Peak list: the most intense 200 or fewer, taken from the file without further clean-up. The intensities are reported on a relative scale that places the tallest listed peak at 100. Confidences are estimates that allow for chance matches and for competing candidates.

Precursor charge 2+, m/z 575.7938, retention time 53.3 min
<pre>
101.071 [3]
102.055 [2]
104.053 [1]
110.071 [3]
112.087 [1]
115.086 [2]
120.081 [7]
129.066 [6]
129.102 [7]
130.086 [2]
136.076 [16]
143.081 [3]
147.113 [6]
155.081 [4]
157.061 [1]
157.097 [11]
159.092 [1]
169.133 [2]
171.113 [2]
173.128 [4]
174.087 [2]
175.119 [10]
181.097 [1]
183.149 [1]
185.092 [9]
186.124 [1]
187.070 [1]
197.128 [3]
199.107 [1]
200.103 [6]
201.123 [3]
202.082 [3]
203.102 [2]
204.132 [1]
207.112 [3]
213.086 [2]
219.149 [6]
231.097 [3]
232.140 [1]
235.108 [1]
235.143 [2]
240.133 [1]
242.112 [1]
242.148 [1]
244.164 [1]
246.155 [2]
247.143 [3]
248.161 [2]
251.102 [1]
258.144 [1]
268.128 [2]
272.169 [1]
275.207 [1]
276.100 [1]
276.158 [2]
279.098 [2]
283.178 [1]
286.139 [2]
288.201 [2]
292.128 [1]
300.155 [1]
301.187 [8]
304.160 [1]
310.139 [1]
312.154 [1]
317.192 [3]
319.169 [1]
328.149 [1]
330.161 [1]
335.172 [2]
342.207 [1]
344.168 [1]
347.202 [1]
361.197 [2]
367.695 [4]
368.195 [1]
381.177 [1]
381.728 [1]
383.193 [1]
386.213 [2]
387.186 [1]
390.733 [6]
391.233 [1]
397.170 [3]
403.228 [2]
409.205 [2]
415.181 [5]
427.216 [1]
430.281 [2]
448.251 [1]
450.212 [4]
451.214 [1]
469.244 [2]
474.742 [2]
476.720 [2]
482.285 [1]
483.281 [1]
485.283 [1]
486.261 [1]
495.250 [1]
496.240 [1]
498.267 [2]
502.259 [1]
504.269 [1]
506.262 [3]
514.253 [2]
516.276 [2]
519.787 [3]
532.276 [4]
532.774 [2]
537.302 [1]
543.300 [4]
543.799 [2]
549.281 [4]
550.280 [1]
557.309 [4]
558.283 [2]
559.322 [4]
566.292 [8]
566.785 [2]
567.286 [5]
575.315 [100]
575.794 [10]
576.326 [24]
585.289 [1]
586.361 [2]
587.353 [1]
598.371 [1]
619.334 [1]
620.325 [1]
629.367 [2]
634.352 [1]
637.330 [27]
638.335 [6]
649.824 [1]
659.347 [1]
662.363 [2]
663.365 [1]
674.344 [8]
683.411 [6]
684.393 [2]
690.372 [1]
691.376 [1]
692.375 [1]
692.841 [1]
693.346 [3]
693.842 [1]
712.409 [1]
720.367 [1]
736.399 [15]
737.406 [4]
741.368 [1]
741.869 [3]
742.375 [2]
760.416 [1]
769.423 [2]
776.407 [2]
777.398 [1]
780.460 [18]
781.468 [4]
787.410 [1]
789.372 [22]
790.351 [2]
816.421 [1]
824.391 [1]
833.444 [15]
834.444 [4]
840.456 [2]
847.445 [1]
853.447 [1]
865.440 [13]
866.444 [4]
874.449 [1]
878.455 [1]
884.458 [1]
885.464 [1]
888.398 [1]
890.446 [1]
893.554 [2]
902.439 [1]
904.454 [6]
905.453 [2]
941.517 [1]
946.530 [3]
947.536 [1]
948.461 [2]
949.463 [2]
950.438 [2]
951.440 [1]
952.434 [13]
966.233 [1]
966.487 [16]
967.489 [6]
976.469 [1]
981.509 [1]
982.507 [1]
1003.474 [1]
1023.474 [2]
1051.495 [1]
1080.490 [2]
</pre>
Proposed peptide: SPTEVAYVER (prob. 99%)
Chemical formula: C50H79N13O18 | Error: +5.6 ppm | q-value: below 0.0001 | Observed mass: 1149.573 Da
Peak identities: 102.055 -> immonium E, 112.087 -> immonium R-NH3, 136.076 -> immonium Y, 157.097 -> a(2), 175.119 -> y(1), 185.092 -> b(2), 258.144 -> a(3), 268.128 -> b(3)-H2O, 286.139 -> b(3), 300.155 -> EVA internal, 304.160 -> y(2), 310.139 -> PTE-H2O internal, 319.169 -> y(5)++, 328.149 -> PTE internal, 387.186 -> a(4), 397.170 -> b(4)-H2O, 403.228 -> y(3), 415.181 -> b(4), 427.216 -> PTEV internal, 474.742 -> y(8)-H2O++, 496.240 -> b(5)-H2O, 514.253 -> b(5), 532.276 -> y(9)++, 532.774 -> y(9)++ iso1, 566.292 -> y(4), 566.785 -> p-H2O++, 575.794 -> p++, 585.289 -> b(6), 637.330 -> y(5), 638.335 -> y(5) iso1, 736.399 -> y(6), 737.406 -> y(6) iso1, 865.440 -> y(7), 866.444 -> y(7) iso1, 948.461 -> a(9), 949.463 -> y(8)-NH3, 966.487 -> y(8), 967.489 -> y(8) iso1, 976.469 -> b(9)
Likely interfering peptide: AGAYDDELAAR (2+, m/z 576.27): 129.066 -> b(2), 200.103 -> b(3), 246.155 -> y(2), 317.192 -> y(3), 559.322 -> y(5), 674.344 -> y(6), 789.372 -> y(7), 952.434 -> y(8), 1023.474 -> y(9), 1080.490 -> y(10)

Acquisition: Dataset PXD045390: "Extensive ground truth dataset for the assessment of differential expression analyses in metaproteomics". enzyme=trypsin. Acquisition details: instrument Orbitrap Exploris 480, fragmentation HCD.